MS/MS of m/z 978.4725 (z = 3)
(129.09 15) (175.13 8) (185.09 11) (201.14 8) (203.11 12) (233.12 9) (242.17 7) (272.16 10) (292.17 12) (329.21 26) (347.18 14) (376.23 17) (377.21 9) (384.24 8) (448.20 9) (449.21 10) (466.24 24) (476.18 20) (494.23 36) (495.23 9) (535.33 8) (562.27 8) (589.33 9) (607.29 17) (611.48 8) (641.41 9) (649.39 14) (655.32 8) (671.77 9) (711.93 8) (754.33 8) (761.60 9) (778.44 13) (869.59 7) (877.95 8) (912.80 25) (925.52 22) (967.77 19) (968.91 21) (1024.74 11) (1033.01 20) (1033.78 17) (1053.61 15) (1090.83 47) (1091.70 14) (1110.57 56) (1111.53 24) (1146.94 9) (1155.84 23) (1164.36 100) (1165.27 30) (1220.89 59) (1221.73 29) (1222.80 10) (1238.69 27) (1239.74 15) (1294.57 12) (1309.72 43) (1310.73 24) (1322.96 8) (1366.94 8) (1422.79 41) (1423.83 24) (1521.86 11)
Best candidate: DSSGFIFDLQSNTVLAQGGAFENMKEK
Confidence: 99%
Alternatives: none close
PTMs: none
Monoisotopic mass: 2932.3913 Da
Precursor error: +1.5 ppm
Matched intensity: 72%
Protein match: Spermatogenesis-associated serine-rich protein 2 (SPATS2, Q86XZ4)
Residues: 9-35
Species: Homo sapiens
Observed mass: 2932.396 Da
Residues whose order the peaks leave open: D1-S2, L9-T13, Q17-G18, G19-A20, M24-K27
Peak identities: [(129.09, "y1-H2O"), (175.13, "a2"), (185.09, "b2-H2O"), (203.11, "b2"), (272.16, "b3-H2O"), (329.21, "b4-H2O"), (347.18, "b4"), (466.24, "a5"), (476.18, "b5-H2O"), (494.23, "b5"), (495.23, "b5 iso1"), (535.33, "y4"), (589.33, "b6-H2O"), (607.29, "b6"), (649.39, "y5"), (655.32, "y12²⁺"), (711.93, "y13²⁺"), (754.33, "b7"), (761.60, "y14²⁺"), (778.44, "y6"), (912.80, "y17²⁺ or b17²⁺"), (925.52, "y7"), (967.77, "y18-H2O²⁺"), (1033.01, "y19²⁺"), (1053.61, "y9"), (1090.83, "y20²⁺"), (1110.57, "y10 or b10"), (1164.36, "y21²⁺"), (1220.89, "y22²⁺"), (1238.69, "y11"), (1239.74, "y11 iso1"), (1294.57, "b12-NH3 or y23²⁺"), (1309.72, "y12"), (1310.73, "y12 iso1"), (1322.96, "y24²⁺"), (1422.79, "y13"), (1423.83, "y13 iso1"), (1521.86, "y14")]

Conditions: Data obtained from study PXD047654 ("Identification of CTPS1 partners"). Species sampled: Homo sapiens. Conditions of this sample: strain: HEK293T; material: cells; extract: GFP-Trap immunoprecipitate, on-bead tryptic digest. Protein cleavage by trypsin. Mass spectrometer: Orbitrap Fusion. Fragmentation method: HCD. Fragment tolerance: 0.5 m/z.